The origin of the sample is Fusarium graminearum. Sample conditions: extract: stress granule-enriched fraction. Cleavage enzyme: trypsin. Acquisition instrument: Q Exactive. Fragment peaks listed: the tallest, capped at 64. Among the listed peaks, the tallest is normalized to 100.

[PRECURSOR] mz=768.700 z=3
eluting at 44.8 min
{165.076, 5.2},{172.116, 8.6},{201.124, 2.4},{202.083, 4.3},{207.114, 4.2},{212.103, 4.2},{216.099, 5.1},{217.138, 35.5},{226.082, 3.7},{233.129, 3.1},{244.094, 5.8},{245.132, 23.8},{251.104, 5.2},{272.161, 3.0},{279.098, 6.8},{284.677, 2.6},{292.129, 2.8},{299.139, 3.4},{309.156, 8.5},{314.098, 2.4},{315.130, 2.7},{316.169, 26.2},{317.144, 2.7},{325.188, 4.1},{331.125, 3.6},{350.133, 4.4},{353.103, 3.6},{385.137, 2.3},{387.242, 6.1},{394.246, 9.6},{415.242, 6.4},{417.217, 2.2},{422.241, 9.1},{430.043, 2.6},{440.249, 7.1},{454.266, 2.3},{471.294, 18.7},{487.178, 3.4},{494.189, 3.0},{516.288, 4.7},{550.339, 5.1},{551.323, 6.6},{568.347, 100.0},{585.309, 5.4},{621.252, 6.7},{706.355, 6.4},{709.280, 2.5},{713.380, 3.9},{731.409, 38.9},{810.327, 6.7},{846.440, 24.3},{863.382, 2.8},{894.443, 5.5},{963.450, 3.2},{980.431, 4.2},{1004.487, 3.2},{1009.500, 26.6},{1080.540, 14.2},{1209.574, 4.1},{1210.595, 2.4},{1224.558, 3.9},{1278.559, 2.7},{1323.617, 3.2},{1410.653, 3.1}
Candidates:
1. MLAVTSQYSNEAYDYPPNIK [confident]
PTMs: none | Elemental formula: C103H154N24O34S | Calculated mass: 2303.0780 Da | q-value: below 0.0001 | Protein: BAR domain-containing protein (FUG_LOCUS511941, A0A679NUG2) | Position in protein: 69-88 | Taxon: Gibberella zeae | Neutral mass: 2303.078 Da | Order not fixed by the main ion series: M1-L2, S6-Y8, P17-K20
Labelled peaks: 201.124 [int VT]; 202.083 [int SN]; 212.103 [int PN]; 216.099 [int SQ]; 217.138 [a2]; 226.082 [int NE-H2O]; 244.094 [int NE]; 245.132 [b2]; 251.104 [int YS]; 272.161 [int AVT]; 279.098 [int YD]; 284.677 [y5^2+]; 292.129 [int QY]; 299.139 [int TSQ-H2O]; 309.156 [int PPN]; 315.130 [int NEA]; 316.169 [b3]; 317.144 [int TSQ]; 325.188 [int PNI]; 331.125 [int SNE]; 350.133 [int AYD]; 387.242 [a4]; 415.242 [b4]; 422.241 [int PPNI]; 454.266 [y4-NH3]; 471.294 [y4]; 494.189 [int YSNE]; 516.288 [b5]; 551.323 [y5-NH3]; 568.347 [y5]; 585.309 [b6-H2O]; 731.409 [y6]; 846.440 [y7]; 894.443 [b8]; 1009.500 [y8]; 1080.540 [y9]; 1209.574 [y10]; 1224.558 [b11]; 1278.559 [b12-NH3]; 1323.617 [y11]; 1410.653 [y12]